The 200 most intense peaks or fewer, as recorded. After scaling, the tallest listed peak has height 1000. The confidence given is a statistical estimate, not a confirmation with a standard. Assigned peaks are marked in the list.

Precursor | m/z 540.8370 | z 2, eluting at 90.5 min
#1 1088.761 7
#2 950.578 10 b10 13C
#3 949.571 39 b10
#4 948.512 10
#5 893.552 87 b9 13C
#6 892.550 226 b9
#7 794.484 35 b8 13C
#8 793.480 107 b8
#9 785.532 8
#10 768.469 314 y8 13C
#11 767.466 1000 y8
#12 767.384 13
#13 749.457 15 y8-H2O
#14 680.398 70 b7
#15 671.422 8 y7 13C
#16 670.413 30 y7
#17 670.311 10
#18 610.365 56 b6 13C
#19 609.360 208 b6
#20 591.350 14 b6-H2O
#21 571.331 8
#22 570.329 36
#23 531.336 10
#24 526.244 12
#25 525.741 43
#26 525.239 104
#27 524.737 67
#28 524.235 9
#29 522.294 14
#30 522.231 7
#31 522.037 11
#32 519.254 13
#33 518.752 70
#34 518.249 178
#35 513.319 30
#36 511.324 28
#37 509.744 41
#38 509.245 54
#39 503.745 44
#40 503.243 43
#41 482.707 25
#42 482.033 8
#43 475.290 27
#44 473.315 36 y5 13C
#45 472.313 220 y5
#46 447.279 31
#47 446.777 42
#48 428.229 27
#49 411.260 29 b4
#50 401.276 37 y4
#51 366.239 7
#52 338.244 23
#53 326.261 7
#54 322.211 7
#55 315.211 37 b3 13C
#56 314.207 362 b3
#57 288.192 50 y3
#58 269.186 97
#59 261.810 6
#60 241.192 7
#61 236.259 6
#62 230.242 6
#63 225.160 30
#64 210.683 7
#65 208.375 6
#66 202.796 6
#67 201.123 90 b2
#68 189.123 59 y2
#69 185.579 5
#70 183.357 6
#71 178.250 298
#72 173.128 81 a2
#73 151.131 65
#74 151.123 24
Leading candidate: SLLPPTALVGL (almost certain)
Modified residues: none; Molecular formula: C51H89N11O14; Theoretical neutral mass: 1079.6590 Da; Precursor error: +0.4 ppm; Explained intensity: 66%; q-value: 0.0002; From protein: Protein transport protein Sec23A (SEC23A, Q15436); Residues the ladder does not order: S1-L2, P5-T6

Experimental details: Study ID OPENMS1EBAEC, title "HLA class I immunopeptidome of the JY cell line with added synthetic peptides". Source organism: Homo sapiens. Experimental condition: strain: JY cell line. No digest: the peptides were measured without adding a protease. Fragmentation method: CID.